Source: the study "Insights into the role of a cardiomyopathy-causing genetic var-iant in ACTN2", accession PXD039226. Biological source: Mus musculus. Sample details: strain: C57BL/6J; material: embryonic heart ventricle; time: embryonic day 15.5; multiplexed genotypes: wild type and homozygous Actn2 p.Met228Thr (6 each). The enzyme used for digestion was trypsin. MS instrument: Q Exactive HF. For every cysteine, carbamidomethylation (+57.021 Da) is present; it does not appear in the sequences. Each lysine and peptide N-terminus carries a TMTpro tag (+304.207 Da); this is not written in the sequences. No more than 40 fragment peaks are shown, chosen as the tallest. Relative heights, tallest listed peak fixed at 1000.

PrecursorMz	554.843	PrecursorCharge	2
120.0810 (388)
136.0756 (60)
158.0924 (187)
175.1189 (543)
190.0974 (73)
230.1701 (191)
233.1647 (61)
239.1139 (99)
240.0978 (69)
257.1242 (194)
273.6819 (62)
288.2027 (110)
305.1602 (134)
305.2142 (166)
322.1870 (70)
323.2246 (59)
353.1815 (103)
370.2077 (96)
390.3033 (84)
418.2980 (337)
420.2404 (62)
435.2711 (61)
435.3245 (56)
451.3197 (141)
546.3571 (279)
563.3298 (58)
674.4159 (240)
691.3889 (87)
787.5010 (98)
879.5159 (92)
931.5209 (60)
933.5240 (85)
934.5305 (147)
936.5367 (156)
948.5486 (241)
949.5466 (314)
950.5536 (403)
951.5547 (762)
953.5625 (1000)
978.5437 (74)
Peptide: LQALGFR [70%]; alternatively LQAGLFR [20%]
Interpreted peaks (best match):
175.1189,y1
322.1870,y2
563.3298,y5
691.3889,y6
418.2980,b1
546.3571,b2
787.5010,b5
158.0924,y1-NH3
305.1602,y2-NH3
390.3033,a1
370.2077,internal QALG
120.0810,imm. F
305.2142,tag ion